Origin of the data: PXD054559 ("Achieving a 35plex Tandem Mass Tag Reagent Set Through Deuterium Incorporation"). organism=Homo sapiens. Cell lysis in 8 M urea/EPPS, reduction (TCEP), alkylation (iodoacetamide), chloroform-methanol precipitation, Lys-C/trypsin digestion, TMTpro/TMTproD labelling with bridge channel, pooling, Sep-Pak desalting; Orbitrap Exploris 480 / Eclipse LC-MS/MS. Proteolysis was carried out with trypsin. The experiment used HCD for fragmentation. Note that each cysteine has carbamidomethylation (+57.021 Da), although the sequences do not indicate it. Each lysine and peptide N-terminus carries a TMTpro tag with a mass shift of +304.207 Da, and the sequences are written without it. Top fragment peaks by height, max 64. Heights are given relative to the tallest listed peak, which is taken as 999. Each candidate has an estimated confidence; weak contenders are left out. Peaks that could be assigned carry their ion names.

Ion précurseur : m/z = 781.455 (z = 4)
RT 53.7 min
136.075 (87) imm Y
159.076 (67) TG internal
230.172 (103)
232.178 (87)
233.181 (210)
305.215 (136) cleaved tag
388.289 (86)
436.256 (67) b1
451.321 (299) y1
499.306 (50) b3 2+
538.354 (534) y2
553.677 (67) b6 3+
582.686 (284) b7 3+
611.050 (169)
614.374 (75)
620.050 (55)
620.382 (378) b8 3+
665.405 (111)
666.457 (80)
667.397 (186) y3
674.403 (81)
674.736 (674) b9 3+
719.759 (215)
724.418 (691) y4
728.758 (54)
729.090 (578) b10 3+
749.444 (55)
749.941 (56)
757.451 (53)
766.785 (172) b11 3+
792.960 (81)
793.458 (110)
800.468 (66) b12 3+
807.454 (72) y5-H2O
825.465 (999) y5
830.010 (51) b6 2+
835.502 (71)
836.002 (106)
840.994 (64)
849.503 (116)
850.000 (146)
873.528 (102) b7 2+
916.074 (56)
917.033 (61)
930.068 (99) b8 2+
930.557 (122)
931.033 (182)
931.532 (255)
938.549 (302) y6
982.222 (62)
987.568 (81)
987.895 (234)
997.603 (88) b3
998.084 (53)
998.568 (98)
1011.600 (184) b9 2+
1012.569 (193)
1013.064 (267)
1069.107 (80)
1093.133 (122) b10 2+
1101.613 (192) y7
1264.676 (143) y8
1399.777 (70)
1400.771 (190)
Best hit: MKETQKSIYYITGESK, 0.99
PTMs: only the fixed ones | Theoretical neutral mass: 3121.7839 Da | Backbone bonds with an ion: 12 of 15 | Source protein: Heat shock protein HSP 90-beta (HSP90AB1, P08238) | Position in protein: 476-491 | Precursor neutral mass: 3121.791 Da | Order not shown by the fragments: K2-E3, T4-K6